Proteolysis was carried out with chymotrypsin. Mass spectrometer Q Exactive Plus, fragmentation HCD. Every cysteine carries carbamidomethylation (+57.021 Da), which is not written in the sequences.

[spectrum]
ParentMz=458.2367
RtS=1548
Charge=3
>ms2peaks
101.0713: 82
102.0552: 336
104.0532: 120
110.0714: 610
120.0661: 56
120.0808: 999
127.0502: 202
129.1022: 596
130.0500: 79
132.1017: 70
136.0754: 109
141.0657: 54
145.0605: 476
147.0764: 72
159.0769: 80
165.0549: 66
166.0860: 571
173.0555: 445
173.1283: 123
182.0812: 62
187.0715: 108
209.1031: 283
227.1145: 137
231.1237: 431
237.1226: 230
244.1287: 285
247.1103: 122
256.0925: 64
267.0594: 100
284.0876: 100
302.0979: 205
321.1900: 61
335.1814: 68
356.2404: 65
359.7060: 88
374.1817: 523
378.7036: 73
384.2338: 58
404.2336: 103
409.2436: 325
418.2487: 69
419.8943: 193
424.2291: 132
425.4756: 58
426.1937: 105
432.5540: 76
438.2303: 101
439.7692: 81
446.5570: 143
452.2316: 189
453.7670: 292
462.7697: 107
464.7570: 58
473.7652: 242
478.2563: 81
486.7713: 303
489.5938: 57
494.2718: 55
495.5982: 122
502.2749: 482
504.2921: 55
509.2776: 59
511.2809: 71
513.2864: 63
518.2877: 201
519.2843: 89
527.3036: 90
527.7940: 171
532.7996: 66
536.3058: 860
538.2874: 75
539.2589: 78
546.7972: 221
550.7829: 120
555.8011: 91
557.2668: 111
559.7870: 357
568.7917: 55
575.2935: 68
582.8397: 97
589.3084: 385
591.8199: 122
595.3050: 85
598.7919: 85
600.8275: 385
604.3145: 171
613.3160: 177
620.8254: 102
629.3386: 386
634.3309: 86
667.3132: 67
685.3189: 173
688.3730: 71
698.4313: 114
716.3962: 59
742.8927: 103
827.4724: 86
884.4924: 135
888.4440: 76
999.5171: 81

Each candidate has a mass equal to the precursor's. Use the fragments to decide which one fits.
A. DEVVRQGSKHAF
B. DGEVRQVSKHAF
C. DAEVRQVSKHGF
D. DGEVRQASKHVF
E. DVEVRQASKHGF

Answer: B
Looking at matched b and y ions, we get 9 for A, 17 for B, 5 for C, 11 for D and 4 for E.

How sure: 0.99
Explained peaks: [(101.0713, "Q immonium"), (102.0552, "E immonium"), (110.0714, "H immonium"), (120.0808, "F immonium"), (145.0605, "a2"), (159.0769, "internal GE-CO"), (166.0860, "y1"), (173.0555, "b2"), (187.0715, "internal GE"), (209.1031, "internal HA"), (237.1226, "y2"), (284.0876, "b3-H2O"), (302.0979, "b3"), (374.1817, "y3"), (384.2338, "internal VRQ"), (419.8943, "y11+++"), (424.2291, "internal SKHA"), (452.2316, "parent-H2O+++"), (478.2563, "y8-NH3++"), (486.7713, "y8++"), (502.2749, "y4"), (527.3036, "y9-H2O++"), (527.7940, "y9-NH3++"), (536.3058, "y9++"), (539.2589, "b5-H2O"), (557.2668, "b5"), (559.7870, "b10-H2O++"), (568.7917, "b10++"), (589.3084, "y5"), (591.8199, "y10-H2O++"), (595.3050, "b11-H2O++"), (600.8275, "y10++"), (604.3145, "b11++"), (620.8254, "y11-NH3++"), (629.3386, "y11++"), (667.3132, "b6-H2O"), (685.3189, "b6"), (688.3730, "y6"), (999.5171, "b9")]